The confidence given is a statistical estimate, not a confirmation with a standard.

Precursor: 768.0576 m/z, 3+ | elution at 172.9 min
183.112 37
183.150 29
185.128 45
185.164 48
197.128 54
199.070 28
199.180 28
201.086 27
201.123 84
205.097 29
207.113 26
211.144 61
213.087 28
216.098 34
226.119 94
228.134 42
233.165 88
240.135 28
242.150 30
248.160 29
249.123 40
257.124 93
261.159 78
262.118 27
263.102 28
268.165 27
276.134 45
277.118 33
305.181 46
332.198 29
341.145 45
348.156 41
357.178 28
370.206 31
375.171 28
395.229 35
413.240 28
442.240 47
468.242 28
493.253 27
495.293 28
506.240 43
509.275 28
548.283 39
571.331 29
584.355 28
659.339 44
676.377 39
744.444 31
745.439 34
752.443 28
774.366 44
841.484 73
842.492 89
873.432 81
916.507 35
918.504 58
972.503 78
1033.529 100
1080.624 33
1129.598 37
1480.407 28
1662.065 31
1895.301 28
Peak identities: 257.124 [b3], 972.503 [y8], 774.366 [y6], 659.339 [y5], 395.229 [y3], 370.206 [b4], 248.160 [y2]
Candidate sequences:
* GAQIFEAVGLNTEVVDTYFTK (prob. 0.90)
Elemental formula: C105H160N24O34
Mass error: -0.8 ppm
Matched intensity: 13%
Bond coverage: 7 of 20
Protein's organism: Chlorobaculum tepidum
Observed mass: 2301.151 Da

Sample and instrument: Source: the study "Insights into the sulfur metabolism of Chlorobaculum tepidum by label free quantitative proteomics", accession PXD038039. Derived from Chlorobaculum tepidum TLS. Conditions of this sample: material: whole cell lysate; time: 40 hours post incubation. Digest: trypsin. Precursors were fragmented using HCD.